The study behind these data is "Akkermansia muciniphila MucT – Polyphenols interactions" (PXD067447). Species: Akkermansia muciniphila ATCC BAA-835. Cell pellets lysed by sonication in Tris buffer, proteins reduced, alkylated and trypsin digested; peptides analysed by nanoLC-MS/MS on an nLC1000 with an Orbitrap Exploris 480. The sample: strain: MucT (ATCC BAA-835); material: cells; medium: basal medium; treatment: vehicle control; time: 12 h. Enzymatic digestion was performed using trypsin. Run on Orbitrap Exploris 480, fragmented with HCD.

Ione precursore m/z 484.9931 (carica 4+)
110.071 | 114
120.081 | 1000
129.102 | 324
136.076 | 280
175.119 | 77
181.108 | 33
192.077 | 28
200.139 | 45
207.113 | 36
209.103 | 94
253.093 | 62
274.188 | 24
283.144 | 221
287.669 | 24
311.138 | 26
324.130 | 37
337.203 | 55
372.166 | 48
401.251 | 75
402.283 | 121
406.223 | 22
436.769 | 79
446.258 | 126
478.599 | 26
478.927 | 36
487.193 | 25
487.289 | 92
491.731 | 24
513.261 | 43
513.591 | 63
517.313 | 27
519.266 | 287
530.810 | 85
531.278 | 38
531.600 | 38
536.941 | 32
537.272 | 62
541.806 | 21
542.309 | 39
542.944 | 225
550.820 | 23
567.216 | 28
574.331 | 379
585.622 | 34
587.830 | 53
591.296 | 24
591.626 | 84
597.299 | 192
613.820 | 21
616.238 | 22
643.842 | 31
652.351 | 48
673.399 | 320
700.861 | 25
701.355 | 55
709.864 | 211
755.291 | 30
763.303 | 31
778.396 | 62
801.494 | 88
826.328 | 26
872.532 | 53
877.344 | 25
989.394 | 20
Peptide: FYAHDENSTAKVGDKVR
Certainty: 0.99
PTMs: none | Chemical formula: C84H129N25O28 | Calculated monoisotopic mass: 1935.9439 Da | Mass error: -0.3 ppm | Intensity explained: 79% | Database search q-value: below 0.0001 | Protein match: Small ribosomal subunit protein uS17 (rpsQ, B2UMT0) | Location: 53-69 | Species: Akkermansia muciniphila | Measured neutral mass: 1935.943 Da | Order taken from the database: none
Identified fragments: 175.119 -> y1 +R, 274.188 -> y2 +V, 402.283 -> y3 +K, 517.313 -> y4 +D, 574.331 -> y5 +G, 287.669 -> y5++, 673.399 -> y6 +V, 337.203 -> y6++, 801.494 -> y7 +K, 401.251 -> y7++, 872.532 -> y8 +A, 436.769 -> y8++, 487.289 -> y9++ +T, 530.810 -> y10++ +S, 587.830 -> y11++ +N, 652.351 -> y12++ +E, 709.864 -> y13++ +D, 778.396 -> y14++ +H, 519.266 -> y14+++, 542.944 -> y15+++ +A, 597.299 -> y16+++ +Y, 311.138 -> b2 +FY, 763.303 -> b6, 877.344 -> b7 +N, 643.842 -> y12-NH3++, 700.861 -> y13-H2O++, 701.355 -> y13-NH3++, 283.144 -> a2, 181.108 -> internal AH-CO, 200.139 -> internal AK, 209.103 -> internal AH, 253.093 -> internal HD, 324.130 -> internal AHD, 372.166 -> internal YAH, 487.193 -> internal YAHD, 110.071 -> immonium H, 120.081 -> immonium F, 136.076 -> immonium Y